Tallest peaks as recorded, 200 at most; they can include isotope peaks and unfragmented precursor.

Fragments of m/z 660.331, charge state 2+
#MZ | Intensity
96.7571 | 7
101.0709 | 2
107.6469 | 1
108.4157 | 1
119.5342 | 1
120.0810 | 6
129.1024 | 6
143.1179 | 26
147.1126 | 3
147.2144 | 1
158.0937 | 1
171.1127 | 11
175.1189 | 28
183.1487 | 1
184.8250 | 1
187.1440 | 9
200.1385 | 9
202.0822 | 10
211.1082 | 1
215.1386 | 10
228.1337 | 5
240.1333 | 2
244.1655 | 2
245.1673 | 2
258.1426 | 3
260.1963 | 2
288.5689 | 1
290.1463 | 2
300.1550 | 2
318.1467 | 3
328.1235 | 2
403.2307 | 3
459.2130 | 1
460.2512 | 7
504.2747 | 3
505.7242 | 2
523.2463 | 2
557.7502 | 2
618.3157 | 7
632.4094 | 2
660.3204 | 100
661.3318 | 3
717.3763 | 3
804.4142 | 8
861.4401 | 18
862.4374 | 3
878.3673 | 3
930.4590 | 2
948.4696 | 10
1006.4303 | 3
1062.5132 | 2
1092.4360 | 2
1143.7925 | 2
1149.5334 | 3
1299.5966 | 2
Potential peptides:
  GLSNSGSVNTLDR (prob. 99%)
Formula: C52H90N18O22
Bonds covered: 11 of 12
Observed mass: 1318.647 Da
Order taken from the database: G1-L2
Assignments: 143.12 (a2), 158.09 (y1-NH3), 171.11 (b2), 175.12 (y1), 187.14 (internal TL-CO), 202.08 (internal SN), 215.14 (internal TL), 240.13 (b3-H2O), 258.14 (b3), 290.15 (y2), 403.23 (y3), 459.21 (b5), 504.27 (y4), 523.25 (y10-NH3(2+)), 618.32 (y5), 717.38 (y6), 804.41 (y7), 861.44 (y8), 862.44 (y8 iso1), 930.46 (y9-H2O), 948.47 (y9), 1062.51 (y10), 1149.53 (y11)

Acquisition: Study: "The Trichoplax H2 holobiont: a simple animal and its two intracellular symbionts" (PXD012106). organism=Trichoplax sp. H2. Recorded for this sample: material: whole animals. Enzyme used for proteolysis: trypsin. Note that the data were acquired on Q Exactive with HCD fragmentation.